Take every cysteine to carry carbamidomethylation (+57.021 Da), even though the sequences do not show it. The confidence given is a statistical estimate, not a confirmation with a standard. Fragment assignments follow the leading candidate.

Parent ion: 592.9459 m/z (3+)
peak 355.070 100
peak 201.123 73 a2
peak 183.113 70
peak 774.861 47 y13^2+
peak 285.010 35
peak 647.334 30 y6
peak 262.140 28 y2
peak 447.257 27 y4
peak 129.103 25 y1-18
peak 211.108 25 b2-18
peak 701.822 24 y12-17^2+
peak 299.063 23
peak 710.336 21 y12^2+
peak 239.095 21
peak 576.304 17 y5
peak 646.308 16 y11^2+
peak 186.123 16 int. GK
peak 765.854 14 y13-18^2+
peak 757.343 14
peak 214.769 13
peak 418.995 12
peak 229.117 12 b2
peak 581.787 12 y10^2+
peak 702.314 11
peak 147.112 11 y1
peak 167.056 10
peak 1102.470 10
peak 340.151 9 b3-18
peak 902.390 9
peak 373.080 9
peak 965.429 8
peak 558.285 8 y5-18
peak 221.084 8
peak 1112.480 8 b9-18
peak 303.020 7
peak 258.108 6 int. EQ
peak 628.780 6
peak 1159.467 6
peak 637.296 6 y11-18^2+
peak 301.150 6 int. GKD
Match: EVEQERETEAEGKDK (prob. 99%)
Error: -0.8 ppm | Matched intensity: 54% | Bond coverage: 9 of 14 | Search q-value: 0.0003 | Source protein: Sodium/potassium/calcium exchanger 1 (Slc24a1, Q91WD8) | Location: 837-851 | Precursor neutral mass: 1775.816 Da | Order not shown by the fragments: E1-V2, R6-E9, G12-K13

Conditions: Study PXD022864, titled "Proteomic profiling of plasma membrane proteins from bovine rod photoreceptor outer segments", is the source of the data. Species in the dataset: Bos taurus and Mus musculus. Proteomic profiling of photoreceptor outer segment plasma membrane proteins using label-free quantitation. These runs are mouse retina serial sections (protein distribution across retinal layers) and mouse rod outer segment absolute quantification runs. Recorded for this sample: material: retina serial section; section number: 3. The peptides result from digestion with trypsin. Peptides were fragmented with HCD and the spectra were recorded on Q Exactive HF.